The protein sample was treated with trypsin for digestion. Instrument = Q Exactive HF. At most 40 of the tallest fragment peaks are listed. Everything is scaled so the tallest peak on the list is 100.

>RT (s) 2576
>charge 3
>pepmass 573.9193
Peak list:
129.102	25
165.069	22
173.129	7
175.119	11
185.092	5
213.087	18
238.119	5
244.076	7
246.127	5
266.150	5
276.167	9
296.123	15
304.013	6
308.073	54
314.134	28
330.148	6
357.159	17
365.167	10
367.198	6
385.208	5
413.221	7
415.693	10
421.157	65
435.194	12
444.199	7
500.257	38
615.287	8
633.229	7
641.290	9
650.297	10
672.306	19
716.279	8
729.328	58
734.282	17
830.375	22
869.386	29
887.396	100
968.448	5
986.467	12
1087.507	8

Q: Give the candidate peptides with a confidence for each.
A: M[+15.9949]C[+57.0215]LPDTVGTGGDSHTR
Certainty: 0.99
Lower-ranked matches: none found

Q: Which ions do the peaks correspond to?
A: 175.119 is y1, 185.092 is internal PD-CO, 213.087 is internal PD, 244.076 is b2-CH4SO, 276.167 is y2, 296.123 is internal PDT-H2O, 308.073 is b2, 314.134 is internal PDT, 357.159 is b3-CH4SO, 365.167 is y7^2, 413.221 is y3, 415.693 is y8^2, 421.157 is b3, 435.194 is y9-H2O^2, 444.199 is y9^2, 500.257 is y4, 615.287 is y5, 633.229 is b5, 641.290 is y13-H2O^2, 650.297 is y13^2, 672.306 is y6, 716.279 is b6-H2O, 729.328 is y7, 734.282 is b6, 830.375 is y8, 869.386 is y9-H2O, 887.396 is y9, 968.448 is y10-H2O, 986.467 is y10, 1087.507 is y11

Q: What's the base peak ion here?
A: m/z 887.396 is identified as y9, representing the last 9 residues (GTGGDSHTR), charge 1+.